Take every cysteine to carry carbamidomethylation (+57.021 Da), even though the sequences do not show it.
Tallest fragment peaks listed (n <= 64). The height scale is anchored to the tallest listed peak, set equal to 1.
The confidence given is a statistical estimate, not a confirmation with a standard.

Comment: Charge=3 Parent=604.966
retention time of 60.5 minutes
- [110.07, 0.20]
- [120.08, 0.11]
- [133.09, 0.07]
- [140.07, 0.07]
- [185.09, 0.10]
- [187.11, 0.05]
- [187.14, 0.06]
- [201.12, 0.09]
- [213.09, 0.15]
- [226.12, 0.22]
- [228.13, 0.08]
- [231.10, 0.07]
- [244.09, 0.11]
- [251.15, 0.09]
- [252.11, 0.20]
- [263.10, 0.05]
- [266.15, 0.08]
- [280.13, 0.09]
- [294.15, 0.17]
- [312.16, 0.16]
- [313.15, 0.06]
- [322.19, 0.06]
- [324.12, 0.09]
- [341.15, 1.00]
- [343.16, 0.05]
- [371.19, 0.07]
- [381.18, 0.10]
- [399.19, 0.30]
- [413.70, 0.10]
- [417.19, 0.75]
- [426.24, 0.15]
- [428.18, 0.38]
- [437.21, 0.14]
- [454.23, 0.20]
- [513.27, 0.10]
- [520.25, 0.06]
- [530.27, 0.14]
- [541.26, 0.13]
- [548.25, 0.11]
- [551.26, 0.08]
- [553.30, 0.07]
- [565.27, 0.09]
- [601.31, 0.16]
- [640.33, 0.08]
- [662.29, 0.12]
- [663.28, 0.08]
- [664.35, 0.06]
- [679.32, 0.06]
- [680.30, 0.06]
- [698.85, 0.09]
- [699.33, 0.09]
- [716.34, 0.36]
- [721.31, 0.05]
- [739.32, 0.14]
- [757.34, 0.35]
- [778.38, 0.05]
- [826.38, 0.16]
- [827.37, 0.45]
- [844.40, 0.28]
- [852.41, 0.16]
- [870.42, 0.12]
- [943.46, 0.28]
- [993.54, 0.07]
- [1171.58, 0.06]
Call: ETVSPQDIVQDAIHNF (firm, 99%)
Modifications: none | Calculated monoisotopic mass: 1811.8690 Da | Bond coverage: 11 of 15 | Source protein: Transmembrane protein 184A (TMEM184A, Q6ZMB5) | Location: 352-367 | Neutral mass: 1811.876 Da | Residues the ladder does not order: E1-T2, V3-S4, P5-Q6, N15-F16
Peak labels: immonium H at 110.07 | immonium F at 120.08 | int SP at 185.09 | int VS at 187.11 | int TV at 201.12 | b2-H2O at 213.09 | int PQ at 226.12 | int VQ at 228.13 | b2 at 231.10 | int QD at 244.09 | int IH at 251.15 | int HN at 252.11 | y2-NH3 at 263.10 | y2 at 280.13 | b3-H2O at 312.16 | int SPQ at 313.15 | int AIH at 322.19 | int PQD at 341.15 | int VQD at 343.16 | b4-H2O at 399.19 | y7-H2O^2 at 413.70 | y3 at 417.19 | int SPQD at 428.18 | int DAIH at 437.21 | int PQDI at 454.23 | y4 at 530.27 | y5 at 601.31 | y12^2 at 698.85 | y6 at 716.34 | b7-H2O at 739.32 | b7 at 757.34 | y7-H2O at 826.38 | y7-NH3 at 827.37 | y7 at 844.40 | b8-H2O at 852.41 | b8 at 870.42 | y8 at 943.46 | y10 at 1171.58

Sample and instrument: Material from Homo sapiens was analysed. Fragment ions were generated by HCD.